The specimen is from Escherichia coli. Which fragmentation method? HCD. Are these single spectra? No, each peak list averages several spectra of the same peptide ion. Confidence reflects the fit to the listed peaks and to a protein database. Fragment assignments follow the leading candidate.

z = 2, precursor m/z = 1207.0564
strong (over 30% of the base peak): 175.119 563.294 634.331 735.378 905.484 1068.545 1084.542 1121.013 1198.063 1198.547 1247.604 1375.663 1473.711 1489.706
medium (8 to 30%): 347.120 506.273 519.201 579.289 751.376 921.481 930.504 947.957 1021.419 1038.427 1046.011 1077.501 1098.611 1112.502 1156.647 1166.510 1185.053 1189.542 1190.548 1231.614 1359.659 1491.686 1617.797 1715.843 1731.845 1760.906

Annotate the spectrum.
y1 +R 175.119, y4 +PAY 506.273, y5 +G 563.294, y6 +A 634.331, y7 +T 735.378, y9 +GI 905.484, y10 +Y[+15.9949] 1084.542, y11 +Y 1247.604, y12 +Q 1375.663, y13 +N 1489.706, y14 +K 1617.797, y15 +N 1731.845, y16++ +Y 947.957, y19++ +SGD 1077.501, y20++ +S 1121.013, b6 519.201, b11 1166.510, y20-NH3++ 1112.502, b10-NH3 1021.419, precursor-NH3++ 1198.547, internal-SSGD 347.120

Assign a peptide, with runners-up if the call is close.
TASSGDYNKNQYY[+15.9949]GITAGPAYR
ID confidence: 99%